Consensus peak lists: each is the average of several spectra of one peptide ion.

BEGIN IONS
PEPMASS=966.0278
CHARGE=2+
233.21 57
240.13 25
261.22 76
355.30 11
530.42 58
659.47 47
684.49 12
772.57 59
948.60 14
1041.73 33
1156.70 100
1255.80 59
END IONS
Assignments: a2 (233.21), y3 or b2 (261.22), y6 (530.42), y7 (659.47), y8 (772.57), y11 (1041.73), y12 (1156.70), y13 (1255.80)
Call: IFSAEQVDVAVLEVGLGGK (0.90)
Mods: none; Chemical formula: C87H143N21O28; Monoisotopic mass: 1930.0411 Da; Explained intensity: 89%; Backbone bonds with an ion: 6 of 18

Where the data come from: Origin (species): Zea mays. Fragmentation method: HCD. MS2 resolution: low (0.5 m/z tolerance).